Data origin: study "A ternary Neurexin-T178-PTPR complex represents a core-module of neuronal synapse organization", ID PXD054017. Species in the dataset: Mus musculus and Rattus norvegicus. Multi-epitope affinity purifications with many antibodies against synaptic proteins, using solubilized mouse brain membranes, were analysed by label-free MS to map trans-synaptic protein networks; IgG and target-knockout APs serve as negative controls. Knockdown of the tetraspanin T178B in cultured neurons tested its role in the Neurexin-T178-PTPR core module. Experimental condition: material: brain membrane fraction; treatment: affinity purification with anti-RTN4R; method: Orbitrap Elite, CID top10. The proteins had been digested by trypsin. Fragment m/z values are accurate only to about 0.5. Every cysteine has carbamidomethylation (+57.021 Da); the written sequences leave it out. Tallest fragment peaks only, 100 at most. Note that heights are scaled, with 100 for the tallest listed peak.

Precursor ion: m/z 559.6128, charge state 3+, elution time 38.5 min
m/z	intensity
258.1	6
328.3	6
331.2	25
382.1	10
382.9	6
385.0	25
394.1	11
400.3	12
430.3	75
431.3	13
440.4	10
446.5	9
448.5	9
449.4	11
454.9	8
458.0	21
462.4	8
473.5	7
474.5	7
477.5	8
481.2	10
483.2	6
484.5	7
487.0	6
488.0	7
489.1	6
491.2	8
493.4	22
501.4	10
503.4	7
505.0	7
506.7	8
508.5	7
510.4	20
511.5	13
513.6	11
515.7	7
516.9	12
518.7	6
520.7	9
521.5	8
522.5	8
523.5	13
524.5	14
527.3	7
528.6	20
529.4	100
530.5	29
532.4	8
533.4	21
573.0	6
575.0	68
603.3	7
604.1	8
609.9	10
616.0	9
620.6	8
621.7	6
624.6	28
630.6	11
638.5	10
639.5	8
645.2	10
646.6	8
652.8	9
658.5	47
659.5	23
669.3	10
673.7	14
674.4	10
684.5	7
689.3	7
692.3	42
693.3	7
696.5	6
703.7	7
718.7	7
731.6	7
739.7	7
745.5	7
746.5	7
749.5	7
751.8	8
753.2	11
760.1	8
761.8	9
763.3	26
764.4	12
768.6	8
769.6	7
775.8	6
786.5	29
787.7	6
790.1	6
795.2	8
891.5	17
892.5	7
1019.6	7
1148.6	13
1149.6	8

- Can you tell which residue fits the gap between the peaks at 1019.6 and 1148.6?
  The step is 129.0; glutamate (E) has residue mass 129.0 and matches it.

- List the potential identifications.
  AAGAEEYAQQEVVK(fo)R (very likely, 90%)

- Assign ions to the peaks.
  y4: 529.4
y3: 430.3
y9++ or b11++: 575.0
y5: 658.5
b7: 692.3
y4 M+1: 530.5
y6: 786.5
b12++: 624.6
b8: 763.3
y2: 331.2
y5 M+1: 659.5
y8++ or y12+++: 493.4
y7++: 458.0
b10++: 510.4
b9: 891.5
y3 M+1: 431.3
b11: 1148.6
b5: 400.3
b8 M+1: 764.4
b9++: 446.5
b11 M+1: 1149.6
b7 M+1: 693.3
b9 M+1: 892.5
b10: 1019.6
y6 M+1: 787.7

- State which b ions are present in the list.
  b5, b7, b8, b9, b10, b11 and b12.